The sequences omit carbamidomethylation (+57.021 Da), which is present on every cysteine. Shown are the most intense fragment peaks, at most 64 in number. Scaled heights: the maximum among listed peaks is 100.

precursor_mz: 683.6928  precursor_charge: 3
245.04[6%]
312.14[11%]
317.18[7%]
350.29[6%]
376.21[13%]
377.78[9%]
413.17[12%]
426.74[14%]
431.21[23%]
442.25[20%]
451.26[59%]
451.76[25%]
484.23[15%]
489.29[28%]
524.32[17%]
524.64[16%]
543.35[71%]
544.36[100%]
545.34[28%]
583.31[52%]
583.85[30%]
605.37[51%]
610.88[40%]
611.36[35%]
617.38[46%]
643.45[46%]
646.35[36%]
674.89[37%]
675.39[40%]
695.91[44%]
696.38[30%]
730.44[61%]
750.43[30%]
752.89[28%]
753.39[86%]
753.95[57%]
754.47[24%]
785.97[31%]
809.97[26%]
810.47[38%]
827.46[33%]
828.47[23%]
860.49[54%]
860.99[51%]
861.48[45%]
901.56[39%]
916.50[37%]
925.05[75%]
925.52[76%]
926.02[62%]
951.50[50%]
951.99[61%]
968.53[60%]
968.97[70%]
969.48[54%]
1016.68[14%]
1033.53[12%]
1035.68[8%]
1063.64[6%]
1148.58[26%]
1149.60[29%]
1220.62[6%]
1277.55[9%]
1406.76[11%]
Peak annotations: 643.45 -> y5, 901.56 -> y7, 451.26 -> y7++, 1016.68 -> y8, 695.91 -> y11++, 860.49 -> y14++, 925.05 -> y15++, 968.97 -> y16++, 646.35 -> y16+++, 1033.53 -> b9, 1148.58 -> b10, 1277.55 -> b11, 1406.76 -> b12, 951.99 -> b16++, 312.14 -> b3-H2O, 413.17 -> b4-H2O or y3-H2O, 431.21 -> y3 or b4, 544.36 -> y4 or b5, 753.39 -> y12++ or b13++, 809.97 -> y13++ or b14++
Peptide matches:
1) LSETLDRAFDEEVIRQK, 0.99
Modifications: none; Formula: C88H145N25O31; Theoretical neutral mass: 2048.0538 Da; Mass error: +1.3 ppm; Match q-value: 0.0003; From protein: Uncharacterized protein (BAE27_03725, A0A1E7YPW4); Protein's organism: Acidithiobacillus caldus; Observed mass: 2048.057 Da; Order taken from the database: T4-D6, R7-F9, V13-Q16

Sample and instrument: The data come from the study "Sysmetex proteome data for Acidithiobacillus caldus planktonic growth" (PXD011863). The biological material was derived from Acidithiobacillus caldus. Recorded for this sample: material: planktonic cells. Proteolytic enzyme: trypsin. Data acquired on LTQ Orbitrap Elite. Fragment masses are of low resolution, good to about 0.5 m/z.